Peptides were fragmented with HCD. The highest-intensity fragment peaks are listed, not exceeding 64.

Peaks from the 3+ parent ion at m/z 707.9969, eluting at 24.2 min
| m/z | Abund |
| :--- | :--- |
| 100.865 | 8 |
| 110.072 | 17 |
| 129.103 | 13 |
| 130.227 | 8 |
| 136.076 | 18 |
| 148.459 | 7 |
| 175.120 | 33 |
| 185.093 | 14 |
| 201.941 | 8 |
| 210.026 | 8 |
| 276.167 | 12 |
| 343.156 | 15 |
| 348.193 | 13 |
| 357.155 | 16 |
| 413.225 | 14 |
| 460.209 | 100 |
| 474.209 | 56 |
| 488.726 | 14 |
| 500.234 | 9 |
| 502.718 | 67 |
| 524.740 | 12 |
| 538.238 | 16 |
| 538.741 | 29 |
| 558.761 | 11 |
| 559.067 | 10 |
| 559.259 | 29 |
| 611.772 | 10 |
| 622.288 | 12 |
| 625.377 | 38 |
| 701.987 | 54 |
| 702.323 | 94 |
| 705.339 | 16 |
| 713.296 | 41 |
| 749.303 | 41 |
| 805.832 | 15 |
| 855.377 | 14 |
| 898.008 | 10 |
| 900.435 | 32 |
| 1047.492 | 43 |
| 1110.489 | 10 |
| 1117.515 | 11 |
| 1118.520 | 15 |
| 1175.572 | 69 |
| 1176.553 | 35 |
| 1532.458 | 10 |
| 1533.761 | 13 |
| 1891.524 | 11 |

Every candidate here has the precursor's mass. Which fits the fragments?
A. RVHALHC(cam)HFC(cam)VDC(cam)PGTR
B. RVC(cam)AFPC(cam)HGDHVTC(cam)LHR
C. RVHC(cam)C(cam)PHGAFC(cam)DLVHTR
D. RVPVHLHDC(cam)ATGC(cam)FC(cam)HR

Candidate C, RVHC(cam)C(cam)PHGAFC(cam)DLVHTR. b and y ions matched: 2 for A, 1 for B, 17 for C and 1 for D.

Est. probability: 99%
Assignments:
110.072 → Imm-H
175.120 → y1
276.167 → y2
357.155 → b5++
413.225 → y3
474.209 → b7++
502.718 → b8++
538.238 → b9++
611.772 → b10++
625.377 → y5
701.987 → precursor-H2O+++
702.323 → precursor-NH3+++
705.339 → y12++
713.296 → b5
749.303 → b12++
805.832 → b13++
855.377 → b14++
900.435 → y7
1047.492 → y8
1175.572 → y10